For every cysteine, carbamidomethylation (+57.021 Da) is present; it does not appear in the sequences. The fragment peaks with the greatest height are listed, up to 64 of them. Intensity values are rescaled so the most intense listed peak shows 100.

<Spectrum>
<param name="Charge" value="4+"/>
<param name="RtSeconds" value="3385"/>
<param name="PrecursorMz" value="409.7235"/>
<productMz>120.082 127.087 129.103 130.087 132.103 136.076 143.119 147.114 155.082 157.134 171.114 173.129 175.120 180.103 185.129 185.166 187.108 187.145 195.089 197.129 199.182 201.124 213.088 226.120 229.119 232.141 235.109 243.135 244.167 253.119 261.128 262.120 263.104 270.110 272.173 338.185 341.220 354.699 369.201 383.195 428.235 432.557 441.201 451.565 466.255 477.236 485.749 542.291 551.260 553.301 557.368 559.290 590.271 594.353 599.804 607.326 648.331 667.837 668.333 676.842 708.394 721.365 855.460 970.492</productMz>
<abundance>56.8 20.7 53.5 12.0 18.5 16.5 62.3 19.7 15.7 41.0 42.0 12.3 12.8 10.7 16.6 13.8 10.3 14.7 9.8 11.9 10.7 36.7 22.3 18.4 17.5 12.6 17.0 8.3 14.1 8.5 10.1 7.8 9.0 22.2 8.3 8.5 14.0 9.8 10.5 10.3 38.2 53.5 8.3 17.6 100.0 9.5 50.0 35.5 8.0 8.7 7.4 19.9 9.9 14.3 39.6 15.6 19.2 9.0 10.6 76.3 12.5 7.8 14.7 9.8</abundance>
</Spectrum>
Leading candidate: VAIGPDLDFNKPHGR
Confidence: 99%
PTMs: none; Precursor mass error: +7.3 ppm; Bonds covered: 13 of 14; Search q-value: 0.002; Neutral mass: 1634.865 Da; Residues whose order the peaks leave open: V1-A2
Fragment ions:
m/z 120.08: imm. F
m/z 127.09: int(GP-CO)
m/z 143.12: a2
m/z 155.08: int(GP)
m/z 157.13: int(AI-CO)
m/z 171.11: b2
m/z 175.12: y1
m/z 185.13: int(AI)
m/z 195.09: int(HG)
m/z 201.12: int(DL-CO)
m/z 213.09: int(PD)
m/z 229.12: int(DL)
m/z 232.14: y2
m/z 235.11: int(DF-CO)
m/z 262.12: int(FN)
m/z 263.10: int(DF)
m/z 270.11: int(GPD)
m/z 341.22: b4
m/z 354.70: y6^2
m/z 369.20: y3
m/z 383.20: int(IGPD)
m/z 428.24: y7^2
m/z 432.56: y11^3
m/z 441.20: int(PDLD)
m/z 451.57: y12^3
m/z 466.26: y4
m/z 477.24: y8-NH3^2
m/z 485.75: y8^2
m/z 542.29: y9^2
m/z 553.30: b6
m/z 594.35: y5
m/z 599.80: y10^2
m/z 648.33: y11^2
m/z 667.84: y12-H2O^2
m/z 668.33: y12-NH3^2
m/z 676.84: y12^2
m/z 708.39: y6
m/z 855.46: y7
m/z 970.49: y8

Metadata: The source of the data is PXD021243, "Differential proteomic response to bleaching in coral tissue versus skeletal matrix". Experimental condition: organism: Montipora capitata; material: skeletal matrix; treatment: non-bleached. The peptides come from proteins digested with trypsin. The fragmentation method was HCD, and the measurements were made on Q Exactive.